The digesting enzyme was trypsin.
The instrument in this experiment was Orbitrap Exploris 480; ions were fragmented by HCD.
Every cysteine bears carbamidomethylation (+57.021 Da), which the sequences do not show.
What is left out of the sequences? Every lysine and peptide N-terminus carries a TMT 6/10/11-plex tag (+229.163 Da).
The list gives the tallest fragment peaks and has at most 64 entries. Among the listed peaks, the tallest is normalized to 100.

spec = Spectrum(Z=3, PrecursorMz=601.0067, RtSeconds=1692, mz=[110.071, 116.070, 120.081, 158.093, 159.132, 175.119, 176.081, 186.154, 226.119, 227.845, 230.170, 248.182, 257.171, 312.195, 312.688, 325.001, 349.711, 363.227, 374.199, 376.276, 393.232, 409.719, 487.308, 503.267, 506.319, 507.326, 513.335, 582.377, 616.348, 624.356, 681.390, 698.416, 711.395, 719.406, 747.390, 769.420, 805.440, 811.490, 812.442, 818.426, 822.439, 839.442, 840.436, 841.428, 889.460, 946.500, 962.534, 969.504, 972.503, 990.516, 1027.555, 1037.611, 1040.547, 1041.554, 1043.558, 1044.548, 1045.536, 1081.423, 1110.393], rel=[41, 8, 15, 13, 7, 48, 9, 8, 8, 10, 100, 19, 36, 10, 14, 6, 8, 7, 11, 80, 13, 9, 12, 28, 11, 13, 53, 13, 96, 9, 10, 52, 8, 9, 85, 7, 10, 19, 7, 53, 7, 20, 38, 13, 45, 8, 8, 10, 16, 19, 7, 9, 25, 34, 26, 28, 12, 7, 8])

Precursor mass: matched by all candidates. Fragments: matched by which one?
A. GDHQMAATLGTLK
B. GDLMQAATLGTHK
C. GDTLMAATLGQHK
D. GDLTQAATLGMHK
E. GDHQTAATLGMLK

C (GDTLMAATLGQHK). Matched b and y ions: 1 for A, 3 for B, 12 for C, 4 for D and 1 for E.

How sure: 99%
Ion assignments:
110.071	Imm-H
230.170	intact tag
257.171	y2^2
312.688	y3-17^2
349.711	y4^2
376.276	y1
503.267	b3
513.335	y2
616.348	b4
681.390	y4-17
698.416	y4
747.390	b5
811.490	y5
818.426	b6
889.460	b7
972.503	b8-18
990.516	b8